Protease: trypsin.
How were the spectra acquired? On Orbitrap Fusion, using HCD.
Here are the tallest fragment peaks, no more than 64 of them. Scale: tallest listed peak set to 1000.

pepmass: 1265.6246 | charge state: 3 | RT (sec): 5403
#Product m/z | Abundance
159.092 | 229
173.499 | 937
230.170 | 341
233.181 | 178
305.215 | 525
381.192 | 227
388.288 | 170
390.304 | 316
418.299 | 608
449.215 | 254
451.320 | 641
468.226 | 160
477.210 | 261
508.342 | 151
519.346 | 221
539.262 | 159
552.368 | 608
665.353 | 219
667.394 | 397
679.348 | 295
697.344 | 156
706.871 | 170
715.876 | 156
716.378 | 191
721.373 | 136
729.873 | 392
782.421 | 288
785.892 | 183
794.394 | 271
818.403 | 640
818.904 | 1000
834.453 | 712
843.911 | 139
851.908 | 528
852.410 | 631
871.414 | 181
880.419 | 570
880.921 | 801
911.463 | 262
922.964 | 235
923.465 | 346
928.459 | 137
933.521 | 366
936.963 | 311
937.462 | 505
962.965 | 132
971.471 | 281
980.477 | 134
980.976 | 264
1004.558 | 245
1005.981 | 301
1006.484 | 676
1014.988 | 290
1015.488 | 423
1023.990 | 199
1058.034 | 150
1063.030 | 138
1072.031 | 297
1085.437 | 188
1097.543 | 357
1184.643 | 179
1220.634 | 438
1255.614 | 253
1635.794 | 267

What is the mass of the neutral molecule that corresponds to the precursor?
3793.852 Da, obtained as 3 × (m/z − 1.00728).

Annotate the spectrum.
818.904 -> y11++ isotope | 880.921 -> b14++ isotope | 834.453 -> b5 | 451.320 -> y1 | 818.403 -> y11++ | 852.410 -> b13++ isotope | 418.299 -> b1 | 552.368 -> y2 | 880.419 -> b14++ | 851.908 -> b13++ | 305.215 -> intact tag | 937.462 -> b15++ isotope | 1220.634 -> b9 | 1015.488 -> b17-H2O++ isotope | 667.394 -> y3 | 729.873 -> b11++ | 933.521 -> b6 | 1097.543 -> y6 | 390.304 -> a1 | 936.963 -> b15++ | 679.348 -> b10++ | 1014.988 -> b17-H2O++ | 782.421 -> y4 | 971.471 -> b16-H2O++ | 794.394 -> b12++ | 1635.794 -> y11 | 980.976 -> b16++ isotope | 911.463 -> y5 | 1255.614 -> y8 | 1004.558 -> b7 | 159.092 -> immonium W | 381.192 -> int(PPW) | 519.346 -> b2 | 1023.990 -> b17++ | 871.414 -> b14-H2O++ | 468.226 -> int(PPWS) | 539.262 -> int(PPWSA) | 980.477 -> b16++

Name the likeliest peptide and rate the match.
(+304.21)-LTAEDVATDHTEDGISSLPPWSAWEDDTK(+304.21)
Match probability: 99%

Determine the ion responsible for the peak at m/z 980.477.
m/z 980.477 is identified as b16++, representing the first 16 residues (LTAEDVATDHTEDGIS), charge 2+.

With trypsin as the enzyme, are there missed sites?
No site was missed.

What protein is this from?
Testis development-related protein (Tdrp, Q498E2), residues 110 to 138 (shared; other genes: 1).

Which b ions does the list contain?
b1, b2, b5, b6, b7, b9, b10, b11, b12, b13, b14, b15, b16 and b17.